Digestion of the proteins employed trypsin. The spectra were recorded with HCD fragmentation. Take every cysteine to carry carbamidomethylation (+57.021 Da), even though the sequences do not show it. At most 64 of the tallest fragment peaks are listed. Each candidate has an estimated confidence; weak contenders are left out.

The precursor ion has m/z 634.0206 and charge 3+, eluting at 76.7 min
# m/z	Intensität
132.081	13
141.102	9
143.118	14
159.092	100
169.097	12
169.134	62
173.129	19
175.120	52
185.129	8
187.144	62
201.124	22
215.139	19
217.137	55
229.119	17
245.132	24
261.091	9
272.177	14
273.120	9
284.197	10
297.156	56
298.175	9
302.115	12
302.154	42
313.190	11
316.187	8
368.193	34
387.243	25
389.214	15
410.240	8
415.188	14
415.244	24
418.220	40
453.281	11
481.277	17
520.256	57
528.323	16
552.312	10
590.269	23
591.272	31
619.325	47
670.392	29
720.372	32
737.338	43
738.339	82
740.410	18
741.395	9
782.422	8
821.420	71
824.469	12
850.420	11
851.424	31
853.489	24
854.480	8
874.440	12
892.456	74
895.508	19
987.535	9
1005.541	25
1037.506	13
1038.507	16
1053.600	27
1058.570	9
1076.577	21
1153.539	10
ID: LMGILPAQALATTVMVDR, probability 99%
Molecular formula: C83H146N22O24S2 | Theoretical neutral mass: 1899.0322 Da | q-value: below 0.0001 | Neutral mass: 1899.040 Da | Order not fixed by the main ion series: L1-M2, P6-Q8, V16-D17
Peak identities:
175.120,y1 +R
389.214,y3 +VD
520.256,y4 +M
619.325,y5 +V
720.372,y6 +T
821.420,y7 +T
892.456,y8 +A
1005.541,y9 +L
1076.577,y10 +A
245.132,b2 +LM
302.154,b3 +G
528.323,b5 +IL
824.469,b8 +PAQ
895.508,b9 +A
273.120,y2-NH3
874.440,y8-H2O
987.535,y9-H2O
1058.570,y10-H2O
217.137,a2
284.197,internal-GIL
297.156,internal-PAQ
368.193,internal-PAQA
410.240,internal-LPAQ
481.277,internal-PAQAL
552.312,internal-PAQALA
Probable co-eluting peptide: LDWLFGDGWR (2+, m/z 632.81): b2 229.119, y3 418.220, y5 590.269, y6 737.338, y7 850.420